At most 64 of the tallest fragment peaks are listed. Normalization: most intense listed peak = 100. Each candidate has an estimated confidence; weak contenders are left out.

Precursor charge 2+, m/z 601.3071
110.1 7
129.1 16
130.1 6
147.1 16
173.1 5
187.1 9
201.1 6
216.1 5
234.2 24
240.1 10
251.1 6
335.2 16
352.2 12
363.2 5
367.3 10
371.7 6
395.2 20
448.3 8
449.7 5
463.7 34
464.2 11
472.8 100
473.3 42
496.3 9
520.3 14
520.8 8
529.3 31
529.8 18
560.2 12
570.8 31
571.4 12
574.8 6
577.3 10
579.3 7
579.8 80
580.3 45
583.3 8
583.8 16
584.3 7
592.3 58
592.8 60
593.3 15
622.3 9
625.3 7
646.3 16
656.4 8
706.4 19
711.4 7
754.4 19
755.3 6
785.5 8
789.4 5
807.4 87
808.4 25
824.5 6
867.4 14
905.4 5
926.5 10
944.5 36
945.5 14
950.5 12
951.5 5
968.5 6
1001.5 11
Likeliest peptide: [+43.0058]-TLHTEELTSK, probability 80%
Fragment matches: 147.1 y(1), 234.2 y(2), 335.2 y(3), 448.3 y(4), 577.3 y(5), 706.4 y(6), 807.4 y(7), 944.5 y(8), 472.8 y(8)++, 529.3 y(9)++, 395.2 b(3), 496.3 b(4), 625.3 b(5), 754.4 b(6), 867.4 b(7), 968.5 b(8), 129.1 y(1)-H2O, 216.1 y(2)-H2O, 789.4 y(7)-H2O, 926.5 y(8)-H2O, 240.1 b(2)-H2O, 950.5 b(8)-H2O, 367.3 a(3), 592.3 parent-H2O++, 110.1 immonium H, 755.3 b(6) isotope, 808.4 y(7) isotope, 945.5 y(8) isotope, 951.5 b(8)-H2O isotope

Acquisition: Sampled organism(s): Homo sapiens. Digestion was done with trypsin. Tandem mass spectra were obtained on Orbitrap Fusion Lumos by means of HCD fragmentation. MS2 resolution: low (0.5 m/z tolerance).